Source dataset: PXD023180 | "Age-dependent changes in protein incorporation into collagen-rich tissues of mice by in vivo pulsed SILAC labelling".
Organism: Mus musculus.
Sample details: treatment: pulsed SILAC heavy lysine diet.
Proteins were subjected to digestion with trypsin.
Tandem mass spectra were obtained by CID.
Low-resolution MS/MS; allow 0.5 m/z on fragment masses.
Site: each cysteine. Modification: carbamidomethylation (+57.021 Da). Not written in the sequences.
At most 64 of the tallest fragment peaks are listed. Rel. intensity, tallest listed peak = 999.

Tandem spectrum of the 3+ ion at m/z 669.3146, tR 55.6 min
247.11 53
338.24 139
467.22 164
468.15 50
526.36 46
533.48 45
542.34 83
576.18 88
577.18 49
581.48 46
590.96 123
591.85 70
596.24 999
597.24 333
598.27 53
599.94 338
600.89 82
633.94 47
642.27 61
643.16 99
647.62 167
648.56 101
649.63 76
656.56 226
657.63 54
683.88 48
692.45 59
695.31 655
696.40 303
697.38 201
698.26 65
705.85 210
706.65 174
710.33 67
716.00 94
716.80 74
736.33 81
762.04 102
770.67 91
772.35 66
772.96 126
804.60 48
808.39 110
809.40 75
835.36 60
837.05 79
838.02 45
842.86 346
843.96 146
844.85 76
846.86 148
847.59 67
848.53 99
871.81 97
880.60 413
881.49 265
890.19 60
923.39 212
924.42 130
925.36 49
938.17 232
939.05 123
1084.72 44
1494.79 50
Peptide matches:
- QSATFSVSDQMAVDAWEK[Label:13C(6)], probability 0.60
- other, probability 0.40
Precursor neutral mass: 2004.922 Da
Annotation: [(599.94, "y10++"), (923.39, "b9"), (924.42, "b9 M+1"), (590.96, "y10-H2O++"), (808.39, "b8"), (643.16, "y11++"), (542.34, "y9++"), (736.33, "y13++ or y6-NH3"), (683.88, "y12-H2O++"), (526.36, "b10++"), (533.48, "y9-H2O++")]